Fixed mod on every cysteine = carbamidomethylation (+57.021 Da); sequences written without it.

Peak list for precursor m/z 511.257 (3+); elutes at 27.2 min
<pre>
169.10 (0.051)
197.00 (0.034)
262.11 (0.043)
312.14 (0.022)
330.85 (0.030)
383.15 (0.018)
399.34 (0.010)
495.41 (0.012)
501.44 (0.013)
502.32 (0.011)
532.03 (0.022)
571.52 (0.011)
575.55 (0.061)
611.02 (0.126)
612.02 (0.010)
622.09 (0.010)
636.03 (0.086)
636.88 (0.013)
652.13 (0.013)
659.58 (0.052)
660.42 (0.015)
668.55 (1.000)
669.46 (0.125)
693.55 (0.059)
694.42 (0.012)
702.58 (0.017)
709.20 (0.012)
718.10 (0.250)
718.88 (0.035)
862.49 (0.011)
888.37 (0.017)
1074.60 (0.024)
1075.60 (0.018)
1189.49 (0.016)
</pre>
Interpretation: PVDASSLSDRIEDK 0.99
Mods: none
Intensity explained: 80%
Organism: Bacillus subtilis
Measured neutral mass: 1530.749 Da
Fragment assignments: y2 at 262.11; y5 2+ at 330.85; y7 at 862.49; y9 2+ at 532.03; y10 2+ at 575.55; y11 2+ at 611.02; y12 2+ at 668.55; y13 2+ at 718.10; b2 at 197.00; b3 at 312.14; b4 at 383.15; b12 2+ at 636.03; b13 2+ at 693.55; a2 at 169.10

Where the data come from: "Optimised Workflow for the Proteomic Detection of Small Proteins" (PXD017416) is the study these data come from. The sample under study is from Bacillus subtilis subsp. subtilis str. 168. Recorded for this sample: strain: 168 trp+; material: cells (intracellular proteins); extract: Lys-C digest; method: LTQ Orbitrap Elite, CID. MS2 fragmentation method: CID. The fragment scans are low resolution (about ±0.5 m/z).